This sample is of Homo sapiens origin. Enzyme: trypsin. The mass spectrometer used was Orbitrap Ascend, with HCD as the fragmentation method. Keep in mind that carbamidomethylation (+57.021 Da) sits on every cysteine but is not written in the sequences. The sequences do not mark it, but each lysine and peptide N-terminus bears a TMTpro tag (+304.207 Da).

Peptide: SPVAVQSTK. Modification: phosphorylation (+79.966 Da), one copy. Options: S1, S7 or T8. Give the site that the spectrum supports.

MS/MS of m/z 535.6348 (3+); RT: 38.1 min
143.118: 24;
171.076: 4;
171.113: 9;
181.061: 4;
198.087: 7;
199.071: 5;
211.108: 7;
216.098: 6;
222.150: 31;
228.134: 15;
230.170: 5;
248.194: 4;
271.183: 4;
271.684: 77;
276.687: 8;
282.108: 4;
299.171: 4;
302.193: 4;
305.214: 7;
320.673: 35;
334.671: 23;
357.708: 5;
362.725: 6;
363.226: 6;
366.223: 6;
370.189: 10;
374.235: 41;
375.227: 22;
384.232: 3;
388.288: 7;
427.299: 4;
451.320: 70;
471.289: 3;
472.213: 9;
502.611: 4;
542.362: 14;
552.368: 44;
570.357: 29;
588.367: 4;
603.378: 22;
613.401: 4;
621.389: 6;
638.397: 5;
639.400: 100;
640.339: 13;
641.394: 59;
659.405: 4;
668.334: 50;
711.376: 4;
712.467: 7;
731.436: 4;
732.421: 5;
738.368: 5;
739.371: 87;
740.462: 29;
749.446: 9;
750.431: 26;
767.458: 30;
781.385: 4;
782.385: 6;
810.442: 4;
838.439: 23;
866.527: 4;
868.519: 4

S[+79.9663]PVAVQSTK, modified at S1. The ions y3 at 639.400, b3 at 668.334 and b4 at 739.371 fit S1 and not S7. S1, not T8, is consistent with y3 at 639.400, b3 at 668.334 and b4 at 739.371.

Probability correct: 99%
What each peak is: 639.400: y3; 739.371: b4; 451.320: y1; 641.394: b4-H3PO4; 668.334: b3; 552.368: y2; 767.458: y4; 740.462: b5-H3PO4; 570.357: b3-H3PO4; 750.431: y4-NH3; 143.118: int VA-CO; 838.439: b5; 375.227: y4-H2O^2; 228.134: int VQ; 640.339: a3; 749.446: y4-H2O; 171.113: int VA; 472.213: b1; 276.687: y2^2; 198.087: int QS-H2O; 305.214: whole tag; 216.098: int QS; 621.389: y3-H2O; 299.171: int AVQ; 866.527: y5; 810.442: a5; 711.376: a4; 868.519: b6-H3PO4; 384.232: y4^2; 471.289: b2-H3PO4